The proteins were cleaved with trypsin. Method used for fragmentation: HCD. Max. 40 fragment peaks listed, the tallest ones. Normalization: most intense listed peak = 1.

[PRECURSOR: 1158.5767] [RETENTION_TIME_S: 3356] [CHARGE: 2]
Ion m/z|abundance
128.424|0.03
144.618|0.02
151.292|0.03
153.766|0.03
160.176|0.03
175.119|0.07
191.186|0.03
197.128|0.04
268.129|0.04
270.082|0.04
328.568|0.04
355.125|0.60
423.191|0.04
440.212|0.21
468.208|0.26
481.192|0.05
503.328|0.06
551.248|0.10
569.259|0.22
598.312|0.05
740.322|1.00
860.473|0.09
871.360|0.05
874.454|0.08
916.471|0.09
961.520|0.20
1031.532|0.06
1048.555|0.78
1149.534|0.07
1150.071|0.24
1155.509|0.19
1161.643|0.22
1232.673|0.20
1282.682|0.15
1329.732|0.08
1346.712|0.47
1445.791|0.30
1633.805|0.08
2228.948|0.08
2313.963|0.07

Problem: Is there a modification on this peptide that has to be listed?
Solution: Yes, the peptide is modified: cyclisation to pyroglutamate on the N-terminus.

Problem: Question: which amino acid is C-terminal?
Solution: Arginine [R].

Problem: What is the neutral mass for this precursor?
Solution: 2315.139 Da; that is (m/z − 1.00728) times 2.

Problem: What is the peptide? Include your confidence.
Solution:
#1 [Gln->pyro-Glu]-QDQITNGMVNAISTGNWSLKR (confident, 99%)

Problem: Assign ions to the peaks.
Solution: y1 175.119 | b3 355.125 | a4 440.212 | b4 468.208 | y4 503.328 | b5-H2O 551.248 | b5 569.259 | b7 740.322 | y7 860.473 | b8 871.360 | y16 2+ 874.454 | y17-NH3 2+ 916.471 | y8 961.520 | y9-NH3 1031.532 | y9 1048.555 | precursor-NH3 2+ 1150.071 | b11 1155.509 | y10 1161.643 | y11 1232.673 | y12 1346.712 | y13 1445.791

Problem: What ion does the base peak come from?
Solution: m/z 740.322 is b7: the first 7 residues (QDQITNG), charge 1+.

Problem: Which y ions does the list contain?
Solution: y1, y4, y7, y8, y9, y10, y11, y12, y13 and y16.

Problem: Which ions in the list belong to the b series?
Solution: b3, b4, b5, b7, b8 and b11.